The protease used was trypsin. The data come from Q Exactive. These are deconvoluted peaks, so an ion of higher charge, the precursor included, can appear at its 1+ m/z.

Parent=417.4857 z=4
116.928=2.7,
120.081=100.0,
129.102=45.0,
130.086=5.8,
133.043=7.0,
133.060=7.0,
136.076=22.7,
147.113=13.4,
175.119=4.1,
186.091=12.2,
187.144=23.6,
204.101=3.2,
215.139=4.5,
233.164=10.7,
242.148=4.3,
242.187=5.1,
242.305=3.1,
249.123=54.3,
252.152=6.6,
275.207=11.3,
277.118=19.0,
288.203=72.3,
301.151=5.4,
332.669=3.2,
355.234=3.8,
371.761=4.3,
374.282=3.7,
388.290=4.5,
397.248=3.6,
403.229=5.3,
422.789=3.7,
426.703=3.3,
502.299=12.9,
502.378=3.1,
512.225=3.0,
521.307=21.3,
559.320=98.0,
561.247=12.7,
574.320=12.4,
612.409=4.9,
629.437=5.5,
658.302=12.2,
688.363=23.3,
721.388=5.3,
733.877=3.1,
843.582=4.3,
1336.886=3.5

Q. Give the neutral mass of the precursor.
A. 1665.914 Da. Working: subtract the proton mass 1.00728 from the m/z, then multiply by 4.

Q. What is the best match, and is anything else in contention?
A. YKGSIDC(cam)TIQILKK
Est. probability: 99%
Not ruled out: none

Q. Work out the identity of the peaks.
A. 147.113: y1 | 275.207: y2 | 388.290: y3 | 629.437: y5 | 371.761: y6^2 | 843.582: y7 | 502.299: y8^2 | 332.669: b6^2 | 129.102: y1-H2O | 130.086: y1-NH3 | 612.409: y5-NH3 | 688.363: b12-NH3^2 | 133.043: C(cam) immonium | 136.076: Y immonium

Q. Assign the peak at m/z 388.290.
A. The m/z 388.290 peak is y3, meaning the last 3 residues (LKK), charge 1+.